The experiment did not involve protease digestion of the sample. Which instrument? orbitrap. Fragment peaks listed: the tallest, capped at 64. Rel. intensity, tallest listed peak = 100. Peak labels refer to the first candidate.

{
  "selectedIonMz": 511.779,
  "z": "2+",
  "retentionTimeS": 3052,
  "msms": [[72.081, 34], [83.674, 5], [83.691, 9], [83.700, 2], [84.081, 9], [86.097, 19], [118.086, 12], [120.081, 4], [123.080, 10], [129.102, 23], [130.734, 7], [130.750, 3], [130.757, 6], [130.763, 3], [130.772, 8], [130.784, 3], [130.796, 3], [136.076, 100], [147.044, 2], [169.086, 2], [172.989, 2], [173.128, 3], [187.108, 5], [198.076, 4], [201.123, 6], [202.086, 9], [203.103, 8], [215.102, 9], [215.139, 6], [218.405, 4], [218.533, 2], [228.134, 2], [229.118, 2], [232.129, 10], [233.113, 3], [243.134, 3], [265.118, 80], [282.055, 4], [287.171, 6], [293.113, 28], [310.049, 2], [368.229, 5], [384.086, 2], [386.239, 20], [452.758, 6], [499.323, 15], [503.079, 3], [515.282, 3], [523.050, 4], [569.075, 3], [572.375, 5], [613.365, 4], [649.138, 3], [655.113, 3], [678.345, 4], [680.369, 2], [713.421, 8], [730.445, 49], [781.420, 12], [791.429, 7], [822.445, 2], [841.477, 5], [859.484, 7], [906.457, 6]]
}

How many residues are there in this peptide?
Peptide length = 9 residues.

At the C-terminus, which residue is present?
V, valine.

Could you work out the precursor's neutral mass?
1021.543 Da, the result of (m/z minus 1.00728) times 2.

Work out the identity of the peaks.
118.086,y1
232.129,y2
572.375,y5
730.445,y7
859.484,y8
293.113,b2
678.345,b6
791.429,b7
215.102,y2-NH3
713.421,y7-NH3
841.477,y8-H2O
265.118,a2
228.134,LN internal
287.171,SAK internal
386.239,SAKV internal
72.081,immonium V
84.081,immonium K-NH3
86.097,immonium L/I
136.076,immonium Y

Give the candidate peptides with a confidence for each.
YESAKVLNV
How sure: 99%

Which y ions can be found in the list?
y1, y2, y5, y7 and y8.

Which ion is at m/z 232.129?
m/z 232.129 represents y2, namely the last 2 residues (NV), charge 1+.

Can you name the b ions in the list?
b2, b6 and b7.